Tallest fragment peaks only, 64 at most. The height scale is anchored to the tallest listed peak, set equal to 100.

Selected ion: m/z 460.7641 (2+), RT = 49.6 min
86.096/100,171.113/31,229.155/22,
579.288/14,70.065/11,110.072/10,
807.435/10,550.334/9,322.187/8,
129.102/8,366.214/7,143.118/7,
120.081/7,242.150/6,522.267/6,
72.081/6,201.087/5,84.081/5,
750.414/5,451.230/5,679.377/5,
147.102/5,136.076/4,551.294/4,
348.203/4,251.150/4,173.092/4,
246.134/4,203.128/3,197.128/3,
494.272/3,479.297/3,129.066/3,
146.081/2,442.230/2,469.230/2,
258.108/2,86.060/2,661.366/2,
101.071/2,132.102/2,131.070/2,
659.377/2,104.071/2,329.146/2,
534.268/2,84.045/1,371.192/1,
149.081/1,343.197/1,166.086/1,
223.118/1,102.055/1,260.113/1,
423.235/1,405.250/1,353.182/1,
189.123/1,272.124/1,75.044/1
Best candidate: LGAEALHPL
Posterior probability: 99%
PTMs: none; Formula: C42H69N11O12; Share of listed intensity explained: 75%; Bond coverage: 8 of 8; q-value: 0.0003; Protein: Zinc finger protein Helios (IKZF2, Q9UKS7); Location: 328-336; Organism: Homo sapiens
Peak labels: imm P 70.065; imm E-H2O 84.045; imm L/I 86.096; int GA-CO 101.071; imm E 102.055; imm H 110.072; int GA 129.066; y1 132.102; a2 143.118; b2 171.113; int AE-CO 173.092; int AE 201.087; y2 229.155; b3 242.150; int LH 251.150; int GAE 258.108; int AEA 272.124; int ALH 322.187; int GAEA 329.146; a4 343.197; y3-H2O 348.203; b4-H2O 353.182; y3 366.214; b4 371.192; b5 442.230; int EALH 451.230; y4 479.297; y5 550.334; y6-H2O 661.366; y6 679.377; y7 750.414; y8 807.435

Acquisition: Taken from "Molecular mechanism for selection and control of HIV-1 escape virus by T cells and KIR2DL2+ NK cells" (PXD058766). Species listed for the study: Homo sapiens and Human immunodeficiency virus 1. Experimental condition: strain: CD4.221-C*12:02; material: B lymphoblastoid cells; treatment: HIV-1 NL4-3 PolV472A infection; genotype: virus Pol V472A mutant; time: 3 days post infection; extract: HLA class I peptides (W6/32 immunoprecipitation); fraction: even fraction pool. Protease treatment was omitted before the peptides were measured. The mass spectrometer was Q Exactive HF.